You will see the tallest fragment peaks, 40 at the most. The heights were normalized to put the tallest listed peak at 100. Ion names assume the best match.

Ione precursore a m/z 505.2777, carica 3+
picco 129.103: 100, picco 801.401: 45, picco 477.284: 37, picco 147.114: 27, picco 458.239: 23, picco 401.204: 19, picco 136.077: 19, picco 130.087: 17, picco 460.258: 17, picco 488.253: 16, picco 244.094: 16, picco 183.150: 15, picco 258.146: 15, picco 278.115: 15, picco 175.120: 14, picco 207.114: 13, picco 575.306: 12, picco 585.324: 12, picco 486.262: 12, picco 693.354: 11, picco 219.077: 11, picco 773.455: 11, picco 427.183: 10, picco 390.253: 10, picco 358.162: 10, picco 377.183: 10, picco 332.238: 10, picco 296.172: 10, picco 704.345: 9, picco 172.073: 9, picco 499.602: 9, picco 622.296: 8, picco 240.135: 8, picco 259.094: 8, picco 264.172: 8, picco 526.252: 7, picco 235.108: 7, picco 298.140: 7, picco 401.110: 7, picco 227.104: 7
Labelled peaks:
147.114: y1+ +K
575.306: y5+
704.345: y6+ +E
801.401: y7+ +P
401.204: y7++
693.354: y12++
258.146: b2+ +KE
486.262: b4+ +EV
585.324: b5+ +V
129.103: y1-H2O+
130.087: y1-NH3+
240.135: b2-H2O+
499.602: p-NH3+++
298.140: internal PEA
358.162: internal EEV
427.183: internal PEAE
526.252: internal PEAEV
Proposed sequence: KEEVVKPEAEVEK (confidence 99%)
Modified residues: none
Monoisotopic mass: 1512.8035 Da
Precursor mass error: +5.1 ppm
Matched intensity: 52%
Cleavages seen: 8 of 12
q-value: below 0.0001
Neutral mass: 1512.811 Da
Order not shown by the fragments: E3-V4, A9-E12

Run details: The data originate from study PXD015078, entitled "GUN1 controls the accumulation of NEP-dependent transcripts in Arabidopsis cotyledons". The material is from Arabidopsis thaliana. Conditions of this sample: strain: Col-0; genotype: wild type; material: seedlings (cotyledons); treatment: lincomycin; time: 6 days after sowing; extract: soluble protein fraction. The proteins were cleaved with trypsin. The instrument was Q Exactive.